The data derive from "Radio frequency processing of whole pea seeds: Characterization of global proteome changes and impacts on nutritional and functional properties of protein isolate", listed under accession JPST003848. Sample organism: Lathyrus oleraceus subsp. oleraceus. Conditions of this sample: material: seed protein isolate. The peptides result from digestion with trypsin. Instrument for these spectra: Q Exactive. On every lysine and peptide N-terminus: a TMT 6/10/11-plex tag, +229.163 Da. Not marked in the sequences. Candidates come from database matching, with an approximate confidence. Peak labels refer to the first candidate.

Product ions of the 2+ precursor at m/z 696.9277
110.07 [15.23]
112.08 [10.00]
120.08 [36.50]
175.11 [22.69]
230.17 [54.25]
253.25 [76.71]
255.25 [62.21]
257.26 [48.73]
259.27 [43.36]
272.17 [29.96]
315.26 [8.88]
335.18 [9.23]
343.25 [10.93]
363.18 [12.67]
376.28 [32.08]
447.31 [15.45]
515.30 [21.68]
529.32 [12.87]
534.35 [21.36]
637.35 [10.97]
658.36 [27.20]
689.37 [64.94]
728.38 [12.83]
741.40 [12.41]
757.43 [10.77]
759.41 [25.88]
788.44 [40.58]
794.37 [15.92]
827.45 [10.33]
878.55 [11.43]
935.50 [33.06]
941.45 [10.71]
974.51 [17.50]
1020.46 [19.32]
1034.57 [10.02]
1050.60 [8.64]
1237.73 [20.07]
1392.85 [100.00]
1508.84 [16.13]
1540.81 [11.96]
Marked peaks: 376.28 = y1 +K; 878.55 = y5; 1050.60 = y7 +GD; 343.25 = b1 +I; 515.30 = b3 +GD; 757.43 = b5 +LE; 315.26 = a1; 1392.85 = p; 120.08 = immonium F; 230.17 = intact tag
Proposed peptide: IGDLELFK (90%)
Molecular formula: C60[13C]8H111N11[15N]2O17; Precursor error: -1.5 ppm; Intensity explained: 29%; Bonds covered: 4 of 7; From protein: PCI domain-containing protein (KIW84_050394, A0A9D5A9A8); Residues: 322-329; Order not fixed by the main ion series: G2-D3, L4-E5, L6-F7